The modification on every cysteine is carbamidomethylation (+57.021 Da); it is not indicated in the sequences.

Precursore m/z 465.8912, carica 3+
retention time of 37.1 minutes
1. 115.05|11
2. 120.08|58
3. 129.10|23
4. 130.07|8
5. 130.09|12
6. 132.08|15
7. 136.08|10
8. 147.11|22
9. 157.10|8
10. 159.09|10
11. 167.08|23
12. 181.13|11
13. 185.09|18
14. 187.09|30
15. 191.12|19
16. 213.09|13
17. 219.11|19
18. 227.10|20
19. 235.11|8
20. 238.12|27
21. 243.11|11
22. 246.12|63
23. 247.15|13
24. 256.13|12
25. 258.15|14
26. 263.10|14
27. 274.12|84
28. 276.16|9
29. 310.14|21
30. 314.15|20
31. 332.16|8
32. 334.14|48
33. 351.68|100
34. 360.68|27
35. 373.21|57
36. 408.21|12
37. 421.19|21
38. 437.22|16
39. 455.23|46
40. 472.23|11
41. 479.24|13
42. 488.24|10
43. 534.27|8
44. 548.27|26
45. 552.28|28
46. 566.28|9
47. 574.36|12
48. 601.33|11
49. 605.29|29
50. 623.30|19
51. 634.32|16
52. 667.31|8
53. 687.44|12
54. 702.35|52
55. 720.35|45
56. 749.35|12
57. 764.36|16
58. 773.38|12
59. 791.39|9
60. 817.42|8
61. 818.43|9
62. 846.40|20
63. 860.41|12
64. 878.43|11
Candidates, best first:
- SWFPSAPGSASSSK	very strong, 99%
Theoretical neutral mass: 1394.6466 Da | Error: +3.7 ppm | Explained intensity: 58% | Protein: Probable splicing factor YJU2B (YJU2B, P13994) | Species: Homo sapiens
Assigned peaks:
mz,ion
120.08,Imm-F
129.10,y1-H2O
130.09,y1-NH3
147.11,y1
157.10,PS-CO internal
159.09,Imm-W
167.08,PS-H2O internal
185.09,PS internal
238.12,PSA-H2O internal
246.12,a2
256.13,PSA internal
274.12,b2
314.15,FPS-H2O internal
332.16,FPS internal
351.68,y8-H2O 2+
360.68,y8 2+
408.21,y4
421.19,b3
479.24,y5
488.24,y11 2+
548.27,y6-H2O
566.28,y6
605.29,y7-H2O
623.30,y7
702.35,y8-H2O
720.35,y8
773.38,y9-H2O
791.39,y9
860.41,y10-H2O
878.43,y10
Probably co-isolated: KYYPPDFNPEK (3+), giving y2 276.16, y3 373.21, b3 455.23, b4 552.28, y5 634.32, y6 749.35, b6 764.36, y7 846.40

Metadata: Species sampled: Homo sapiens. Digested with trypsin. Note that fragmentation was by HCD.